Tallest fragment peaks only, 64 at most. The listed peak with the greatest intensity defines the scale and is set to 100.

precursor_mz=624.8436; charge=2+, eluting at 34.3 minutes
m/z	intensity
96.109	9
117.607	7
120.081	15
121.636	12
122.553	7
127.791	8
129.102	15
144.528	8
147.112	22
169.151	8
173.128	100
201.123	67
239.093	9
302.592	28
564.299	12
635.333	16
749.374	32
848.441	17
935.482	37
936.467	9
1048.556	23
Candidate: SILSVNAGSSSVK
Confidence: confident, 99%
PTMs: none; Formula: C52H93N15O20; Theoretical neutral mass: 1247.6721 Da; Precursor mass error: +0.4 ppm; Share of listed intensity explained: 74%; Bond coverage: 7 of 12; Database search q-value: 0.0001; Protein match: Probable acetate kinase (ASPBRDRAFT_51827, A0A1L9UX41); Position in protein: 5-17; Measured neutral mass: 1247.673 Da; Order not shown by the fragments: S1-I2, G8-V12
Marked peaks:
96.109	9	?
117.607	7	?
120.081	15	?
121.636	12	?
122.553	7	?
127.791	8	?
129.102	15	y1-H2O
144.528	8	?
147.112	22	y1
169.151	8	?
173.128	100	a2
201.123	67	b2
239.093	9	?
302.592	28	?
564.299	12	y6
635.333	16	y7
749.374	32	y8
848.441	17	y9
935.482	37	y10
936.467	9	?
1048.556	23	y11

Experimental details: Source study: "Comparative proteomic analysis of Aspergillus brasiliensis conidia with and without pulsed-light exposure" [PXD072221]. The biological material was derived from Aspergillus brasiliensis CBS 101740. Conditions of this sample: strain: CBS 101740; material: conidia; treatment: untreated control; dose: 0 J/cm2. Proteolysis was carried out with trypsin. Measurements were performed with Q Exactive HF as the instrument.